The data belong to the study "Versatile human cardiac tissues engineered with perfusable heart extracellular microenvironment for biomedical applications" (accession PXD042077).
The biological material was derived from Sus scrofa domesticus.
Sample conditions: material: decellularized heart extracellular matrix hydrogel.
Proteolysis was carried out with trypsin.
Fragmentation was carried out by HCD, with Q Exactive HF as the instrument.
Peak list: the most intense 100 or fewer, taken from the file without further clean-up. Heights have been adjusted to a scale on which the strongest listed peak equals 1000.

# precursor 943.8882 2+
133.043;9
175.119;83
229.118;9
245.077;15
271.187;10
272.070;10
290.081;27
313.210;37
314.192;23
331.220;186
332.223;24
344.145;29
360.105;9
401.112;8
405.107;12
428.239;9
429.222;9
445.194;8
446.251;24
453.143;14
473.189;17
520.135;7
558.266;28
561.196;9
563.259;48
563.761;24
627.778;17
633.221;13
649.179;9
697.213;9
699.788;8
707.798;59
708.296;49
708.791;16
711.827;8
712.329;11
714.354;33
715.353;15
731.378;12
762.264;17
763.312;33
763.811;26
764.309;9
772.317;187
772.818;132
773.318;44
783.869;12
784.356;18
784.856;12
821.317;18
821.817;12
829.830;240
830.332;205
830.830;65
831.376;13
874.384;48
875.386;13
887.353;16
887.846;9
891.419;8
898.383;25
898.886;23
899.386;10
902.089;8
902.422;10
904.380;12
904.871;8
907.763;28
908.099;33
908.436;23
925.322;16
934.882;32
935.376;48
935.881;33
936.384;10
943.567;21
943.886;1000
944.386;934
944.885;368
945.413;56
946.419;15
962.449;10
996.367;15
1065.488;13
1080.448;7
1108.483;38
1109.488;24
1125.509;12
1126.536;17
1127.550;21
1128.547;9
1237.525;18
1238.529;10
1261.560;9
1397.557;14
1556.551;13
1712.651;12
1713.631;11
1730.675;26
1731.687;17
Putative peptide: LDDEC[Carbamidomethyl]EYAC[Carbamidomethyl]GVEDRR
Assignment confidence: 0.99
Chemical formula: C74H115N23O31S2
Theoretical neutral mass: 1885.7571 Da
Mass error: +2.5 ppm
Fragment ions: 133.04 imm. C(cam), 175.12 y1, 229.12 b2, 245.08 internal DE, 272.07 internal EC[Carbamidomethyl]-H2O, 290.08 internal EC[Carbamidomethyl], 313.21 y2-H2O, 314.19 y2-NH3, 331.22 y2, 332.22 y2+i, 344.15 b3, 360.11 internal DDE, 405.11 internal DEC[Carbamidomethyl], 428.24 y3-H2O, 429.22 y3-NH3, 445.19 a4, 446.25 y3, 453.14 internal C[Carbamidomethyl]EY, 473.19 b4, 520.14 internal DDEC[Carbamidomethyl], 558.27 y4-NH3, 563.26 y9^2, 563.76 y9^2+i, 627.78 y10^2, 633.22 b5, 707.80 y11^2, 708.30 y11^2+i, 714.35 y6-NH3, 715.35 y6-NH3+i, 731.38 y6, 762.26 b6, 763.31 y12-H2O^2, 763.81 y12-H2O^2+i, 764.31 y12-H2O^2+2i, 772.32 y12^2, 772.82 y12^2+i, 773.32 y12^2+2i, 821.32 y13-NH3^2, 821.82 y13-NH3^2+i, 829.83 y13^2, 830.33 y13^2+i, 830.83 y13^2+2i, 874.38 y7-NH3, 875.39 y7-NH3+i, 887.35 y14^2, 891.42 y7, 925.32 b7, 934.88 p-H2O^2, 935.38 p-NH3^2, 935.88 p-NH3^2+i, 936.38 p-NH3^2+2i, 943.89 p^2, 944.39 p^2+i, 944.89 p^2+2i, 962.45 y8, 996.37 b8, 1108.48 y9-NH3, 1109.49 y9-NH3+i, 1125.51 y9, 1237.53 y10-NH3, 1238.53 y10-NH3+i, 1397.56 y11-NH3, 1556.55 b13, 1712.65 b14